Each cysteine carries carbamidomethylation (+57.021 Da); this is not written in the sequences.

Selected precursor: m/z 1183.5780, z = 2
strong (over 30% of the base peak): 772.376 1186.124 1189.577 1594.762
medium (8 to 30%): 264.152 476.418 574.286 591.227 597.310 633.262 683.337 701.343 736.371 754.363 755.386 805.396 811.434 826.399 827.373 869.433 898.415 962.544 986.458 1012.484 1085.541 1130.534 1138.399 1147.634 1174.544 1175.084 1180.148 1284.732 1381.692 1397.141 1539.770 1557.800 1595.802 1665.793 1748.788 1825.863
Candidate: GLGDGTSLAPSSSPLQASSGFNTSK
Posterior probability: 0.90
Mods: none
Chemical formula: C99H160N28O39
Precursor error: +0.7 ppm
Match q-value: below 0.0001
Stretches of unproven order: G1-D4, G5-L8, P14-Q16, S18-K25
Peak labels: y8 at 827.373, y9 at 898.415, y16 at 1594.762, y17 at 1665.793, y21++ at 1012.484, b8 at 701.343, b9 at 772.376, b10 at 869.433, b13 at 1130.534, b17 at 1539.770, b8-H2O at 683.337, b9-H2O at 754.363, precursor-H2O++ at 1174.544, precursor-NH3++ at 1175.084

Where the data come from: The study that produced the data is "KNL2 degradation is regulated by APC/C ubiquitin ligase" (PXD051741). The sample under study is from Arabidopsis thaliana. Experimental condition: extract: IgG bead affinity purification, in-gel tryptic digest. Proteolytic enzyme: trypsin. Spectra from maXis.